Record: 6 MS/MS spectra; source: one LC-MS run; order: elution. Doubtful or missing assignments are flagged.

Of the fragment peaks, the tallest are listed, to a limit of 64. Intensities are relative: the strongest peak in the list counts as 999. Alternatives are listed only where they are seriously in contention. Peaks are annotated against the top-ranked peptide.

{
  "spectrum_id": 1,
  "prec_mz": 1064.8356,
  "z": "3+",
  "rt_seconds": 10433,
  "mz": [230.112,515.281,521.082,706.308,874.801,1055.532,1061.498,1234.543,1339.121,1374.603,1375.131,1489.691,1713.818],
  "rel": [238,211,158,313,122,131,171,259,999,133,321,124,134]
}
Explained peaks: 230.112 int. TQ, 515.281 b5+, 706.308 y6+, 1234.543 y21++, 1374.603 y12-NH3+, 1375.131 y24++, 1489.691 y26++
Peptide call: TITQAPIWC[Carbamidomethyl]SSDLRDGN[Deamidated]QSLIEPMDSEK
Assignment confidence: 0.25
Next best: TITQAPIWC[Carbamidomethyl]SSDLRDGNQSLIEPMDSEK at M+1 (prob. 0.15); TITQAPIWC[Carbamidomethyl]SSDLRDGNQ[Deamidated]SLIEPMDSEK (prob. 0.10)

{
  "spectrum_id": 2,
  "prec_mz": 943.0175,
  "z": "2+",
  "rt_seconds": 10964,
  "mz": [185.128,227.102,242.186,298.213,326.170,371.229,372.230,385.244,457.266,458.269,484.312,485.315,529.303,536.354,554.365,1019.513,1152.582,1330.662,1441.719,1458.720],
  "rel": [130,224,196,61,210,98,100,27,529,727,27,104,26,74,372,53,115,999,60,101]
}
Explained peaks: 185.128 b2+, 242.186 int. LK, 298.213 b3+, 536.354 b5-H2O+, 554.365 b5+, 1019.513 y8+, 1330.662 y11+, 1458.720 y12+
Peptide call: ALLKQPVDVTPVWMMR at M+1
Assignment confidence: 0.90
Next best: none
Chemical formula: C86H142N22O21S2
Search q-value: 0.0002
Residues whose order the peaks leave open: A1-L2, P6-D8, V9-R16

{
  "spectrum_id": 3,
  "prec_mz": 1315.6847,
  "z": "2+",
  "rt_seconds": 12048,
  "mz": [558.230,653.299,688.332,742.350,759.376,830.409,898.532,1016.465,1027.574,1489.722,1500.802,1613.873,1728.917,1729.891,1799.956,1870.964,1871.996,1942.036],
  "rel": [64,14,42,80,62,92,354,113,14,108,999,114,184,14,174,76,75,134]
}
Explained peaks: 558.230 b5-NH3+, 688.332 b6+, 742.350 b7-NH3+, 759.376 b7+, 830.409 b8+, 898.532 y9+, 1016.465 b10+, 1027.574 y10+, 1500.802 y14+, 1613.873 y15+, 1728.917 y16+, 1799.956 y17+, 1870.964 y18+, 1942.036 y19+
Peptide call: QVMDTLAAADIPYNVEPNSGALLVK at M+1
Assignment confidence: 0.90
Next best: none
Chemical formula: C116H189N29O38S
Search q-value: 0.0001
Residues whose order the peaks leave open: Q1-L6, P12-V15, P17-K25

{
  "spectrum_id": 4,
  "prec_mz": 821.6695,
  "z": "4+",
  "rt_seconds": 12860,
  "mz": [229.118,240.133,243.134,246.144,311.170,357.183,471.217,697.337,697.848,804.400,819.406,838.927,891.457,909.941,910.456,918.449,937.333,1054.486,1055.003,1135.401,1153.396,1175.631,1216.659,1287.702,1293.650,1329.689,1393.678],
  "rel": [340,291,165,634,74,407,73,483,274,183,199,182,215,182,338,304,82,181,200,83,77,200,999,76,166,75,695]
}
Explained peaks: 471.217 int. PGTTN, 697.337 y11++, 819.406 y13++, 918.449 y15-NH3++, 1175.631 b10+, 1329.689 b12+, 1393.678 y11+
Peptide call: LTQIGLKEEYPGTTNPFPWM[Oxidation]SEIMDLKK at M+1
Assignment confidence: 0.25
Next best: LTQIGLKEEYPGTTNPFPWMSEIM[Oxidation]DLKK at M+1 (prob. 0.20); LTQIGLKEEYPGTTN[Deamidated]PFPWM[Oxidation]SEIMDLKK (prob. 0.10)

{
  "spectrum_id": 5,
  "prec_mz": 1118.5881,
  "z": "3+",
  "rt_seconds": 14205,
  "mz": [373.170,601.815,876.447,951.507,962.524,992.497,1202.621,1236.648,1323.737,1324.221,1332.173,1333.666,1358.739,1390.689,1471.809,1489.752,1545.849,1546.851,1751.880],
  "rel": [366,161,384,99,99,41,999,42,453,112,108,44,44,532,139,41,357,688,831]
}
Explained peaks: 601.815 y10++, 962.524 b9+, 992.497 y8+, 1202.621 y10+, 1333.666 y11+, 1358.739 b13+, 1390.689 y12+, 1471.809 b14+
Peptide call: TLPLHVEATPEGLIYQSIGMPLNFAQTQQR at M+1
Assignment confidence: 0.60
Next best: none

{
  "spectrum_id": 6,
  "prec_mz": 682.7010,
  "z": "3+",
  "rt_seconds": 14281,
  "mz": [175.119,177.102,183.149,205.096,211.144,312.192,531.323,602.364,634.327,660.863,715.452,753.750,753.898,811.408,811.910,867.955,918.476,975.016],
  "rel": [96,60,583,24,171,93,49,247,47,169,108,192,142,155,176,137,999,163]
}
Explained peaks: 175.119 y1+, 183.149 a2+, 211.144 b2+, 312.192 b3+, 660.863 y11++, 753.898 y13++, 811.408 y14++, 811.910 y14++ isotope, 867.955 y15++, 918.476 y16++, 975.016 y17++
Peptide call: PITIDADATVRDLFELTR
Assignment confidence: 0.90
Next best: none
Chemical formula: C90H148N24O30
Error: +0.9 ppm
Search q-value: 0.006
Residues whose order the peaks leave open: A6-D7, A8-T17

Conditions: The biological source of the sample is Pseudomonas putida KT2440. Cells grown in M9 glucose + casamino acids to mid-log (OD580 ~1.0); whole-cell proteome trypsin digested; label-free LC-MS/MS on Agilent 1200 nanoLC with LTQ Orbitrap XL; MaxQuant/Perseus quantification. The sample: strain: PaW85 (KT2440 isogenic); material: whole cells; genotype: rluA deletion; medium: M9 glucose + casamino acids; time: mid-log phase. Protease: trypsin. Mass spectrometer: LTQ Orbitrap XL.